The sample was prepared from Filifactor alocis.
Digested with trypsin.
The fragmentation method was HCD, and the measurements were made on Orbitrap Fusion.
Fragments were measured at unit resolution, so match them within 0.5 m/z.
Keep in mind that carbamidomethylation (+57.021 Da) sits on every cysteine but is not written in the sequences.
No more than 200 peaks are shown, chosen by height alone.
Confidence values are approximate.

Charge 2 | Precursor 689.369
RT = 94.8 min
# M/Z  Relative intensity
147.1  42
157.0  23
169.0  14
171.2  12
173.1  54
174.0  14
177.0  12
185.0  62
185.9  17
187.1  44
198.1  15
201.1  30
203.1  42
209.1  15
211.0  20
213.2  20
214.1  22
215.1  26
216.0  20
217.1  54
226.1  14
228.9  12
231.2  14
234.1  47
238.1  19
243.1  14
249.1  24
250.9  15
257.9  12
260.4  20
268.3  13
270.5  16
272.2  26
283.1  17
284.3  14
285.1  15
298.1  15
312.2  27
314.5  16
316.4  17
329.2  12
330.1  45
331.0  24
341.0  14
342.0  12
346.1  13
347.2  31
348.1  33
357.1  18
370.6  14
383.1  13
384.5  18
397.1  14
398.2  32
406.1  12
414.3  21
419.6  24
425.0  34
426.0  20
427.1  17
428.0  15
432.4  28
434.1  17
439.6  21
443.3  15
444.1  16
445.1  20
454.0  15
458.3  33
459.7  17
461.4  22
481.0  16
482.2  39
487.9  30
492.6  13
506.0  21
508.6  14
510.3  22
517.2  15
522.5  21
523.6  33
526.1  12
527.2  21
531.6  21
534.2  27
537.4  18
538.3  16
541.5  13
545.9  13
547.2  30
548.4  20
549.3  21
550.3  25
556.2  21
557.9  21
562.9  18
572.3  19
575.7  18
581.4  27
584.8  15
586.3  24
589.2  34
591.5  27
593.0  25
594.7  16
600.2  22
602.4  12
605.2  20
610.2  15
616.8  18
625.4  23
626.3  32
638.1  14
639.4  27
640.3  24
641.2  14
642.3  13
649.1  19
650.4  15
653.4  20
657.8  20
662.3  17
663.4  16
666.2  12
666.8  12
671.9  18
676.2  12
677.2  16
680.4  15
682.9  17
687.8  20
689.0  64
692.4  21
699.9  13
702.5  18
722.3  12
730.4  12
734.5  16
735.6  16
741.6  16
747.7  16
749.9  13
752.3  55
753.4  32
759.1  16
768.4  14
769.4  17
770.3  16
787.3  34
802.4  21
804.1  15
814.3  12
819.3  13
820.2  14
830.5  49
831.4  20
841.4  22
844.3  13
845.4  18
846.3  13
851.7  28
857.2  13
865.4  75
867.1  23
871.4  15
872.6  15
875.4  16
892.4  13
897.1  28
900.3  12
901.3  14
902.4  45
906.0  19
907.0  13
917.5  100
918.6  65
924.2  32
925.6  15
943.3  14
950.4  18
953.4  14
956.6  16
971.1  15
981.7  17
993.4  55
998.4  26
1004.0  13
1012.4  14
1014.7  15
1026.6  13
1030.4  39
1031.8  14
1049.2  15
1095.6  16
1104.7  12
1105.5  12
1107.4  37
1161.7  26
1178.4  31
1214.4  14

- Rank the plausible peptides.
  DTMLSQIIETVK, confident, 99%

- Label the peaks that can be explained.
  147.1 y(1)
217.1 b(2)
330.1 b(3)-H2O or y(3)-NH3
347.2 y(3)
348.1 b(3)
589.2 y(5)
676.2 b(6)
680.4 precursor-H2O²⁺
702.5 y(6)
830.5 y(7)
831.4 y(7)+i
902.4 b(8)
917.5 y(8)
918.6 y(8)+i
1030.4 y(9)
1161.7 y(10)